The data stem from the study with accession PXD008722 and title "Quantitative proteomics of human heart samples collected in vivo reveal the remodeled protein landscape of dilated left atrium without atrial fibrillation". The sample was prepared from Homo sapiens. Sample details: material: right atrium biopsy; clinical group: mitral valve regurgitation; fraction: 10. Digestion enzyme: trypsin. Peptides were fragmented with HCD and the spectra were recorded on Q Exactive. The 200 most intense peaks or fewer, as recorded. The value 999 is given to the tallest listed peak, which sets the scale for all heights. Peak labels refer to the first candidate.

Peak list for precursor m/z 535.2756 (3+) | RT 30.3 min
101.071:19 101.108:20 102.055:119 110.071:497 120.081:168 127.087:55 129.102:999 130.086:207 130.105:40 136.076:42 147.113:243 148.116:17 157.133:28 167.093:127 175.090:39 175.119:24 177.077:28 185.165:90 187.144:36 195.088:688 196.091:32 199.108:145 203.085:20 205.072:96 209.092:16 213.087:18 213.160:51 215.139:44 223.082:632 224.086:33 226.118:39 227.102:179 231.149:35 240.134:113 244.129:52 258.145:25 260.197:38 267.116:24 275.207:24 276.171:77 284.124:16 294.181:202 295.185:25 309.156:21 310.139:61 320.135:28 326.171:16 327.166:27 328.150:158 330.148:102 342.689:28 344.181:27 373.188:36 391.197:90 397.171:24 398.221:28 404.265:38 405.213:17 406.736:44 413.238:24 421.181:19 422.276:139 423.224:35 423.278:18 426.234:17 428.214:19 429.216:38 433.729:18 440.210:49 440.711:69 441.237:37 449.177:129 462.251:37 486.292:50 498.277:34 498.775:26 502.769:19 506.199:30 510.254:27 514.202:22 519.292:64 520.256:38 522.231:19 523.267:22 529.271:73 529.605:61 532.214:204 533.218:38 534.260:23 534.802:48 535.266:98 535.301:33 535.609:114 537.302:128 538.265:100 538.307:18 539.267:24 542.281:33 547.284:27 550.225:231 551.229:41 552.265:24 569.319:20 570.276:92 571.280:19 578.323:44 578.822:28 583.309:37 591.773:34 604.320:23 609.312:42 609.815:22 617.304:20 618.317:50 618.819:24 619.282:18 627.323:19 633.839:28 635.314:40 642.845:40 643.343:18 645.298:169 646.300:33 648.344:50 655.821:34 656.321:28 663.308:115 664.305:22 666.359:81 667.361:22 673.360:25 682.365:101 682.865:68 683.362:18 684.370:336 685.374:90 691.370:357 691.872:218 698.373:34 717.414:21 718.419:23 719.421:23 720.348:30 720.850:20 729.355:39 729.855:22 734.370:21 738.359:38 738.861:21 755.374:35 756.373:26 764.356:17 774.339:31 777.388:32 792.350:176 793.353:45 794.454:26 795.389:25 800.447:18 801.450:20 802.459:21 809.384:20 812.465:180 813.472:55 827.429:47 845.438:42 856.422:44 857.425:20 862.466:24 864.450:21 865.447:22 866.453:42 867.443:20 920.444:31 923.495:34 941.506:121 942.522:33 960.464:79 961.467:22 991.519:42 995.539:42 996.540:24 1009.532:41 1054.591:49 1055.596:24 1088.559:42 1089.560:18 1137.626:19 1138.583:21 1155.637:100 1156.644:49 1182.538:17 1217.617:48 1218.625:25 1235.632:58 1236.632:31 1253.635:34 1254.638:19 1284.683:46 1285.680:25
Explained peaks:
m/z 147.113: y(1) +K
m/z 294.181: y(2) +F
m/z 422.276: y(3) +K
m/z 537.302: y(4) +D
m/z 684.370: y(5) +F
m/z 342.689: y(5)²⁺
m/z 812.465: y(6) +K
m/z 406.736: y(6)²⁺
m/z 941.506: y(7) +E
m/z 1054.591: y(8) +L
m/z 1155.637: y(9) +T
m/z 578.323: y(9)²⁺
m/z 1284.683: y(10) +E
m/z 642.845: y(10)²⁺
m/z 691.370: y(11)²⁺ +P
m/z 223.082: b(2) +(+27.99)-GH
m/z 320.135: b(3) +P
m/z 449.177: b(4) +E
m/z 550.225: b(5) +T
m/z 663.308: b(6) +L
m/z 792.350: b(7) +E
m/z 920.444: b(8) +K
m/z 1182.538: b(10) +FD
m/z 591.773: b(10)²⁺
m/z 655.821: b(11)²⁺ +K
m/z 729.355: b(12)²⁺ +F
m/z 129.102: y(1)-H2O
m/z 130.086: y(1)-NH3
m/z 276.171: y(2)-H2O
m/z 404.265: y(3)-H2O
m/z 519.292: y(4)-H2O
m/z 666.359: y(5)-H2O
m/z 794.454: y(6)-H2O
m/z 398.221: y(6)-NH3²⁺
m/z 923.495: y(7)-H2O
m/z 462.251: y(7)-H2O²⁺
m/z 1137.626: y(9)-H2O
m/z 569.319: y(9)-H2O²⁺
m/z 633.839: y(10)-H2O²⁺
m/z 682.365: y(11)-H2O²⁺
m/z 205.072: b(2)-H2O
m/z 532.214: b(5)-H2O
m/z 645.298: b(6)-H2O
m/z 774.339: b(7)-H2O
m/z 720.348: b(12)-H2O²⁺
m/z 195.088: a(2)
m/z 421.181: a(4)
m/z 522.231: a(5)
m/z 635.314: a(6)
m/z 764.356: a(7)
m/z 529.271: p-H2O³⁺
m/z 187.144: int(TL-CO)
m/z 199.108: int(PE-CO)
m/z 209.092: int(PE-H2O)
m/z 215.139: int(TL)
m/z 227.102: int(PE)
m/z 240.134: int(EK-H2O)
m/z 244.129: int(DK)
m/z 258.145: int(EK)
m/z 310.139: int(PET-H2O)
m/z 326.171: int(ETL-H2O)
m/z 328.150: int(PET)
m/z 344.181: int(ETL)
m/z 391.197: int(KFD)
m/z 405.213: int(EKF)
m/z 441.237: int(PETL)
m/z 538.265: int(FDKF)
m/z 570.276: int(PETLE)
m/z 698.373: int(PETLEK)
m/z 101.108: immonium K
m/z 102.055: immonium E
m/z 110.071: immonium H
m/z 120.081: immonium F
m/z 130.105: y(1)-H2O 13C
m/z 148.116: y(1) 13C
m/z 196.091: a(2) 13C
m/z 224.086: b(2) 13C
m/z 295.185: y(2) 13C
m/z 423.278: y(3) 13C
m/z 529.605: p-H2O³⁺ 13C
m/z 533.218: b(5)-H2O 13C
m/z 538.307: y(4) 13C
m/z 539.267: int(FDKF) 13C
m/z 551.229: b(5) 13C
m/z 571.280: int(PETLE) 13C
m/z 578.822: y(9)²⁺ 13C
m/z 643.343: y(10)²⁺ 13C
m/z 646.300: b(6)-H2O 13C
m/z 656.321: b(11)²⁺ 13C
m/z 667.361: y(5)-H2O 13C
m/z 682.865: y(11)-H2O²⁺ 13C
m/z 683.362: y(11)-H2O²⁺ 13C2
m/z 685.374: y(5) 13C
m/z 691.872: y(11)²⁺ 13C
m/z 720.850: b(12)-H2O²⁺ 13C
m/z 729.855: b(12)²⁺ 13C
m/z 793.353: b(7) 13C
m/z 813.472: y(6) 13C
m/z 1055.596: y(8) 13C
m/z 1156.644: y(9) 13C
m/z 1285.680: y(10) 13C
Candidate peptides:
1. (+27.99)-GHPETLEKFDKFK [85%]
Mods: formylation on the N-terminus | Matched intensity: 74% | Backbone bonds with an ion: 11 of 12 | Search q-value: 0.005 | Observed mass: 1602.805 Da | Stretches of unproven order: G1-H2